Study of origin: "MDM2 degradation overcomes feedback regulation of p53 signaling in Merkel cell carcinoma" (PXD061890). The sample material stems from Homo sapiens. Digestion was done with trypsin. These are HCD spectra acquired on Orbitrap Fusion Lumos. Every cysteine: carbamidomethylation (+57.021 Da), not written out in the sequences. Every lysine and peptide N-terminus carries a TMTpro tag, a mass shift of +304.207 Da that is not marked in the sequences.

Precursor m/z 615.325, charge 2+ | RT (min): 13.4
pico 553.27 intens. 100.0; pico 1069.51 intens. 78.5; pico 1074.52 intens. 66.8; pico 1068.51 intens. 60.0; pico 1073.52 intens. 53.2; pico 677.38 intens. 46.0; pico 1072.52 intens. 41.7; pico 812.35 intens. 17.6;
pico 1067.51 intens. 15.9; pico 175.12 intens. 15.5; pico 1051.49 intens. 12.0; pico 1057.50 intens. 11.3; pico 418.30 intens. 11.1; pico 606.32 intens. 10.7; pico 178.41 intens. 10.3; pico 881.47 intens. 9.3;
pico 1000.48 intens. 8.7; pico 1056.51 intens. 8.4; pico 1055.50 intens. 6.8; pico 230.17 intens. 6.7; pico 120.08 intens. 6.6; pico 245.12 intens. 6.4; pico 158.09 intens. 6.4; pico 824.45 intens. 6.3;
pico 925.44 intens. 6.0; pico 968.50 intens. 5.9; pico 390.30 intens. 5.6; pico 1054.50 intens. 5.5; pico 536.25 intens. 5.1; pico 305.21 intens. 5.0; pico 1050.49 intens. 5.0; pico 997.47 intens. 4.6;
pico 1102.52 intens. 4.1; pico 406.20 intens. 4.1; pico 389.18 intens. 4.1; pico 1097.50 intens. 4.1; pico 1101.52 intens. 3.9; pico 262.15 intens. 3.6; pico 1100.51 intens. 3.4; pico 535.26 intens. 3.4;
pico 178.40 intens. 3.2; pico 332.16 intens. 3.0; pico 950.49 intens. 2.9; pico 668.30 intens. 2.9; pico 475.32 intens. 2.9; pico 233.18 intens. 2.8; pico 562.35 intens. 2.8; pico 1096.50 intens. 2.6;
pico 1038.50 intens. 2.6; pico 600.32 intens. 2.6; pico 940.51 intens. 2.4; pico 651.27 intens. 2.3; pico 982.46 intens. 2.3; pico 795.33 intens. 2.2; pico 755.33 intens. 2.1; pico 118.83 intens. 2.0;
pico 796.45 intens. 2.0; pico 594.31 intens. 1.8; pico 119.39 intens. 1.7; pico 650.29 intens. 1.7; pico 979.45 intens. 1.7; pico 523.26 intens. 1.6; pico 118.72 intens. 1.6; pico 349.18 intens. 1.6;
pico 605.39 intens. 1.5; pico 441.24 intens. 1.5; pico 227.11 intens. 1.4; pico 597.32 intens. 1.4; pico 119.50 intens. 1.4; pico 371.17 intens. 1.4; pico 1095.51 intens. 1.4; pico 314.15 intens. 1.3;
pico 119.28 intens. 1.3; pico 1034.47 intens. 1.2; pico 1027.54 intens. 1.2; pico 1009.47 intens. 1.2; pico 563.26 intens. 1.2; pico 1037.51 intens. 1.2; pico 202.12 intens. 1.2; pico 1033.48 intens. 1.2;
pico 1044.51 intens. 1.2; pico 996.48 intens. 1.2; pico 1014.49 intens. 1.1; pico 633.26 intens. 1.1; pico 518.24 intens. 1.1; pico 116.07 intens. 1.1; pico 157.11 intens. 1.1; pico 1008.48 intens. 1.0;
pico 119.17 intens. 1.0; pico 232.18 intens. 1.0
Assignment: LGSDFGSSR
Confidence in the match: 99%
Modified residues: only the fixed ones
Chemical formula: C46[13C]7H85N13[15N]2O18
Theoretical neutral mass: 1228.6373 Da
Matched intensity: 39%
Bond coverage: 8 of 8
Protein's organism: Homo sapiens
Stretches of unproven order: none
Identified fragments:
553.27	y5
677.38	b4
812.35	y8
175.12	y1
418.30	b1
606.32	prec-H2O²⁺
881.47	b6
120.08	Imm-F
245.12	y2-NH3
158.09	y1-NH3
824.45	b5
968.50	b7
390.30	a1
536.25	y5-NH3
305.21	whole tag
406.20	y4
389.18	y4-NH3
262.15	y2
535.26	y5-H2O
332.16	y3-NH3
950.49	b7-H2O
668.30	y6
475.32	b2
562.35	b3
940.51	a7
651.27	y6-NH3
795.33	y8-NH3
755.33	y7
796.45	a5
650.29	y6-H2O
349.18	y3
157.11	y1-H2O